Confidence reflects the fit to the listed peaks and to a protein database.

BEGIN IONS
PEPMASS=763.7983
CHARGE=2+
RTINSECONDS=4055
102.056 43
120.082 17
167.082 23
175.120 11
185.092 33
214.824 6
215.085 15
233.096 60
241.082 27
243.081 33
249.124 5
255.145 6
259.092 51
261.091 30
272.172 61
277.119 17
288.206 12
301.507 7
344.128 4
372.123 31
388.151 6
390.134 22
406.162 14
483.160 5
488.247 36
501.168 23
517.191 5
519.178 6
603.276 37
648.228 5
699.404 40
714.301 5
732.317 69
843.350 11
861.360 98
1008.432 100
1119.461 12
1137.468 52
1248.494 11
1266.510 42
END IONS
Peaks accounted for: 175.12 y1 +R | 272.17 y2 +P | 488.25 y4 +SE | 603.28 y5 +D | 732.32 y6 +E | 861.36 y7 +E | 1008.43 y8 +F | 1137.47 y9 +E | 1266.51 y10 +E | 261.09 b2 +EM | 390.13 b3 +E | 519.18 b4 +E | 255.15 y2-NH3 | 714.30 y6-H2O | 843.35 y7-H2O | 1119.46 y9-H2O | 1248.49 y10-H2O | 243.08 b2-H2O | 372.12 b3-H2O | 501.17 b4-H2O | 648.23 b5-H2O | 102.06 a1 | 233.10 a2 | 241.08 int. EE-H2O | 249.12 int. EF-CO | 259.09 int. EE | 277.12 int. EF | 388.15 int. EEF-H2O | 406.16 int. EEF | 120.08 immonium F
Best candidate: EMEEFEEDSEPR
Estimated confidence: confident
Competing matches: nothing close
Mods: none | Elemental formula: C62H91N15O28S | Error: -3.8 ppm | Intensity explained: 86% | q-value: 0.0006 | Precursor neutral mass: 1525.582 Da

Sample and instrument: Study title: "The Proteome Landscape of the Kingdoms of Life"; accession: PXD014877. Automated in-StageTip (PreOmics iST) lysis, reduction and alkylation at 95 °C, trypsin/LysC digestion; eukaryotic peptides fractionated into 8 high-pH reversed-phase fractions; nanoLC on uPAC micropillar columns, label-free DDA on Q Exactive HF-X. The sample: organism: Gallus gallus; fraction: high-pH fraction 7. The digest was prepared with trypsin. Fragment ions were generated by HCD.